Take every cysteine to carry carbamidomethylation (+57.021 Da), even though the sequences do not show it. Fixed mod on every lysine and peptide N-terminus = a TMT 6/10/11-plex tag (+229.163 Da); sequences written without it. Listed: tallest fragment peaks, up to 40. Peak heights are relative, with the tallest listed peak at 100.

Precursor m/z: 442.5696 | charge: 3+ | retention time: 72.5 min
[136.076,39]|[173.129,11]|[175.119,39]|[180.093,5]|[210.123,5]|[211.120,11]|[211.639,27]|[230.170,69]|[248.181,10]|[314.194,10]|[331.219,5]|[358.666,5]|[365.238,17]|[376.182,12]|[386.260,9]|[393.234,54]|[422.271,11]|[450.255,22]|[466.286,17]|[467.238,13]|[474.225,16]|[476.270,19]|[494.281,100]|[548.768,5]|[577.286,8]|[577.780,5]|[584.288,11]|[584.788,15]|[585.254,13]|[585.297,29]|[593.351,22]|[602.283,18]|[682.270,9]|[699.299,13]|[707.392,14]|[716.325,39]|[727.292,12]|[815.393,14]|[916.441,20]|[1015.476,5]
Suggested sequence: YTVNQCRR
Confidence: 0.99
PTMs: only the fixed ones; Calculated mass: 1324.6873 Da; Mass error: -0.2 ppm; Intensity explained: 68%; From protein: Ceruloplasmin (CP, P00450); Location: 713-720; Neutral mass: 1324.687 Da
What each peak is:
immonium Y 136.076
y1 175.119
tag ion 230.170
y2-NH3 314.194
y2 331.219
y5-NH3++ 358.666
a1 365.238
b1 393.234
a2 466.286
y7++ 467.238
y3-NH3 474.225
b2-H2O 476.270
b2 494.281
b3 593.351
y4-NH3 602.283
b4 707.392
y5-NH3 716.325
y6-NH3 815.393
y7-NH3 916.441

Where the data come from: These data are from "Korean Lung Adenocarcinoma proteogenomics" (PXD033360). The specimen is from Homo sapiens. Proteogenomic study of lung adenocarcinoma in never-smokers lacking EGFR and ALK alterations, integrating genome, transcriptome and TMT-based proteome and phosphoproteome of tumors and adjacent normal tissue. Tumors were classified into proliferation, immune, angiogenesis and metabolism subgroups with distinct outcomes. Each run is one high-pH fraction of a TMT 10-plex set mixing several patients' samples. The sample: material: lung tissue; clinical group: never-smoker lung adenocarcinoma without EGFR or ALK alteration; extract: tryptic peptides, high-pH reversed-phase fraction, global proteome; fraction: 20. Proteolysis: trypsin. Spectra were recorded on Q Exactive using HCD fragmentation.